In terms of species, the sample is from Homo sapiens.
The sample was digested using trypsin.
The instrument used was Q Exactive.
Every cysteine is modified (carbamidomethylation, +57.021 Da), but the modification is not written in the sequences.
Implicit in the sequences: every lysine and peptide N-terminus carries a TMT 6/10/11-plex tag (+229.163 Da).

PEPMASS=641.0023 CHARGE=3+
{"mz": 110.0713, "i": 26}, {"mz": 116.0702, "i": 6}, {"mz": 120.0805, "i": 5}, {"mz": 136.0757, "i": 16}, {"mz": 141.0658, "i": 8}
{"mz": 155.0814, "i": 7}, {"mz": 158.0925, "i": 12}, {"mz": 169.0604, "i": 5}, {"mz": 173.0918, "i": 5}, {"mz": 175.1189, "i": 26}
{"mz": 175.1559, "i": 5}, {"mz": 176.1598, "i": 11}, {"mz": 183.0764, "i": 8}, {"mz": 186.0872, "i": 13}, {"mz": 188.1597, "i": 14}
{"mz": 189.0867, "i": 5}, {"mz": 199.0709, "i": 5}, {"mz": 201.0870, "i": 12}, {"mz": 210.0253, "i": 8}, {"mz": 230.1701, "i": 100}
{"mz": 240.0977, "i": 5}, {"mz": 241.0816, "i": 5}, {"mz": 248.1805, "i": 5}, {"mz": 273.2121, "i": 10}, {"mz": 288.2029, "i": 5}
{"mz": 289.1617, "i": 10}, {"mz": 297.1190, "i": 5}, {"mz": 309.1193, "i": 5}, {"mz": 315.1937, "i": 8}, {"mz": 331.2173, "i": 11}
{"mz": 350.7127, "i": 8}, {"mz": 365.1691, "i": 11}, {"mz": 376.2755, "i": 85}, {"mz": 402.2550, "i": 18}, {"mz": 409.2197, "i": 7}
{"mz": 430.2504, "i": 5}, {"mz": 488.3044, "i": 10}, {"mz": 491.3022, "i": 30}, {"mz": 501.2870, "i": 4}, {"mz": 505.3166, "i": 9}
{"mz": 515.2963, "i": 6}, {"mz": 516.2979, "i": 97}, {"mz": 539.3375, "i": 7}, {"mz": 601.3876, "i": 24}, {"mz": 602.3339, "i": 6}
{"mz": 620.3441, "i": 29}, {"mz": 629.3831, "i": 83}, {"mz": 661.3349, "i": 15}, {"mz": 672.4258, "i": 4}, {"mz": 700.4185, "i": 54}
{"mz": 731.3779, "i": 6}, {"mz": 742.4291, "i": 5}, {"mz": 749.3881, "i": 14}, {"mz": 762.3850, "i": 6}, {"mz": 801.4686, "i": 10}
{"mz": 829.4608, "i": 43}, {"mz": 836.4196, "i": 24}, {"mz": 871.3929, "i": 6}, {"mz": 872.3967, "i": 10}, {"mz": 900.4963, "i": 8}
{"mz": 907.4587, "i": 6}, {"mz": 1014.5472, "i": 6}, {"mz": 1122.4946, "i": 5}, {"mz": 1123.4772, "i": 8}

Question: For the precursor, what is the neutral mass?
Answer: It comes to 1919.985 Da, via (m/z − 1.00728) × 3.

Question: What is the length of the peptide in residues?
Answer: 14 amino acid residues.

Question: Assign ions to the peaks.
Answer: 158.0925 = internal-AN-CO, 173.0918 = internal-AE-CO, 183.0764 = internal-AE-H2O, 186.0872 = internal-AN, 201.0870 = internal-AE, 230.1701 = cleaved tag, 331.2173 = b1, 376.2755 = y1, 402.2550 = b2, 488.3044 = a3, 491.3022 = y2, 516.2979 = b3, 601.3876 = a4, 602.3339 = y3-H2O, 620.3441 = y3, 629.3831 = b4, 672.4258 = a5, 700.4185 = b5, 731.3779 = y4-H2O, 749.3881 = y4, 801.4686 = a6, 829.4608 = b6, 836.4196 = y5, 900.4963 = b7, 907.4587 = y6, 1014.5472 = b8

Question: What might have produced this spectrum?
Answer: TANLAEANASEEDK, 99%